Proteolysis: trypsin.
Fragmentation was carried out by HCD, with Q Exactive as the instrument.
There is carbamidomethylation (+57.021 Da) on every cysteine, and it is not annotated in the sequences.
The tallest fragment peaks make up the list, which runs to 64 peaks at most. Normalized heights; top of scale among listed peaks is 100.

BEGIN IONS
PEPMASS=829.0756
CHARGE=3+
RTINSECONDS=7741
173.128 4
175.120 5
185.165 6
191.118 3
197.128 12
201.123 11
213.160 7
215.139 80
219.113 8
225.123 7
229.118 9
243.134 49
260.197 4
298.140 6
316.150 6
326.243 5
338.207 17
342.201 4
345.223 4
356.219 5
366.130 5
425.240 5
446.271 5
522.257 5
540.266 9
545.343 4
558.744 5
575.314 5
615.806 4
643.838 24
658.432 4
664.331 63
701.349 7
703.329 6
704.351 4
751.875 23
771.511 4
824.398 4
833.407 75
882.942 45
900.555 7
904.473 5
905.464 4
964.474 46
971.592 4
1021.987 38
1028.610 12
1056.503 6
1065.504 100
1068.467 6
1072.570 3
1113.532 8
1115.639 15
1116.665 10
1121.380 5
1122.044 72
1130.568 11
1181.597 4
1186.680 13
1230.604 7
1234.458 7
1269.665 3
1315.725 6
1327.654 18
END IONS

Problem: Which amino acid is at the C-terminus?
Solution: Arginine (R)

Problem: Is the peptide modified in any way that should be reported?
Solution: No, none.

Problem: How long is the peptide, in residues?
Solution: 21 residues long.

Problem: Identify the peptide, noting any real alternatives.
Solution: EILSDYVYTDRPESLEETLGR
Certainty: 99%

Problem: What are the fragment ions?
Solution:
173.128 internal LS-CO
175.120 y1
201.123 internal LS
215.139 a2
225.123 b2-H2O
243.134 b2
298.140 internal LSD-H2O
316.150 internal LSD
338.207 b3-H2O
345.223 y3
356.219 b3
366.130 internal SDY
425.240 b4-H2O
446.271 y4
540.266 b5-H2O
575.314 y5
643.838 y11 2+
701.349 y12 2+
703.329 b6-H2O
704.351 y6
751.875 y13 2+
824.398 y14-H2O 2+
833.407 y14 2+
882.942 y15 2+
904.473 y8
964.474 y16 2+
1021.987 y17 2+
1056.503 y18-H2O 2+
1065.504 y18 2+
1113.532 y10-NH3
1122.044 y19 2+
1130.568 y10

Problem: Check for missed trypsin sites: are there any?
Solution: No.

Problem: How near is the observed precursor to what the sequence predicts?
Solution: Theoretical m/z = 829.0746, thus error = +1.2 ppm.